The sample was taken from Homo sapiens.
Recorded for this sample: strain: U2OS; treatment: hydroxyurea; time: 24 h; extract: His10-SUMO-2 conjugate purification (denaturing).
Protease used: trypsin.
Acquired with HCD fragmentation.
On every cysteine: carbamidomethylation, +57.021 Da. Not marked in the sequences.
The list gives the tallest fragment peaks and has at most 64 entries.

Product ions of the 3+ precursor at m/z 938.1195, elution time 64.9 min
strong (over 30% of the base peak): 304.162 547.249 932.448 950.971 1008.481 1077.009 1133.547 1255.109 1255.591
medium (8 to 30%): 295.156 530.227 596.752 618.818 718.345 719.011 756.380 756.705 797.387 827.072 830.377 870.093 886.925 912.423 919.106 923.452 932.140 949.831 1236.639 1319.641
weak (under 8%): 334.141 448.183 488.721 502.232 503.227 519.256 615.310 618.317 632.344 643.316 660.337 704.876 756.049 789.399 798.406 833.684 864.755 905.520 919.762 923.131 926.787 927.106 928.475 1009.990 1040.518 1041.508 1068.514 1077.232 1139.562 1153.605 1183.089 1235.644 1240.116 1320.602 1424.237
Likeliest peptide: GFENVIHDKLPLQESEEEEREER, probability 0.99
Modified residues: none
Molecular formula: C119H186N34O45
Precursor mass error: +2.0 ppm
Taxon: Homo sapiens
Peak assignments:
mz,ion
295.156,y4++
304.162,y2
334.141,b3
448.183,b4
488.721,y7++
519.256,a5
530.227,b5-NH3
547.249,b5
596.752,y9++
632.344,a6
643.316,b6-NH3
660.337,b6
718.345,y5
797.387,b7
827.072,y20+++
830.377,y13++
870.093,y21+++
886.925,y14++
912.423,b8
919.106,y22+++
932.448,parent-NH3+++
950.971,y15++
1008.481,y16++
1040.518,b9
1077.009,y17++
1133.547,y18++
1153.605,b10
1183.089,y19++
1240.116,y20++
1255.109,b21++